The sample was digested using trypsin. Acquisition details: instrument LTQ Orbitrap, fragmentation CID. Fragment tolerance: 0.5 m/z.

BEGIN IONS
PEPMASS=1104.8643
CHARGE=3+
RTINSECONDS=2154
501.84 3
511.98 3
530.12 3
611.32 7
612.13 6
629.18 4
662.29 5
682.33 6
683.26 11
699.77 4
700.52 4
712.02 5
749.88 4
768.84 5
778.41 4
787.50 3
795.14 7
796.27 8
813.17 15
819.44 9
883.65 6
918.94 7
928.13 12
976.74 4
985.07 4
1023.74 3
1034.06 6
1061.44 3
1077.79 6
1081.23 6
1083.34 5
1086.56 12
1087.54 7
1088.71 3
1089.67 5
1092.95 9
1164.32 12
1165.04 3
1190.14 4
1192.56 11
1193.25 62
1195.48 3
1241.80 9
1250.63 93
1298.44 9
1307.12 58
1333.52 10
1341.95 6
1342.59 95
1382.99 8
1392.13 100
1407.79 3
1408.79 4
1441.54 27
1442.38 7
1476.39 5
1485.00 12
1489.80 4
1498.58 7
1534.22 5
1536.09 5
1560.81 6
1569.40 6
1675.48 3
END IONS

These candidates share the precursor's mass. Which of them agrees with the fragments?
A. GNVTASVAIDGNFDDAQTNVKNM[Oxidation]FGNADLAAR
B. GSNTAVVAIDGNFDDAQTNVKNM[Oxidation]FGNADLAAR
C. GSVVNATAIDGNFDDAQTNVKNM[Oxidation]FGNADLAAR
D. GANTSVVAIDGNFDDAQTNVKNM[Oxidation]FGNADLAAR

Answer: D
For the b and y ions, the match counts are 30 for A, 31 for B, 28 for C and 33 for D.

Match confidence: 99%
Fragment matches: {"530.12": "b6", "611.32": "b7-H2O", "629.18": "b7", "662.29": "y12 2+", "682.33": "b8-H2O", "683.26": "b8-NH3", "712.02": "y13 2+", "768.84": "y14 2+", "787.50": "y8", "813.17": "b9", "819.44": "y15 2+", "883.65": "y16 2+", "918.94": "y17 2+", "976.74": "y18 2+", "1034.06": "y19 2+", "1164.32": "y21 2+", "1190.14": "b23 2+", "1193.25": "y22 2+", "1195.48": "y11", "1241.80": "y23-H2O 2+", "1250.63": "y23 2+", "1298.44": "y24-H2O 2+ or y24-NH3 2+", "1307.12": "y24 2+", "1333.52": "y25-H2O 2+ or a14", "1342.59": "y25 2+", "1392.13": "y26 2+", "1441.54": "y27 2+", "1485.00": "y28 2+", "1534.22": "b30 2+"}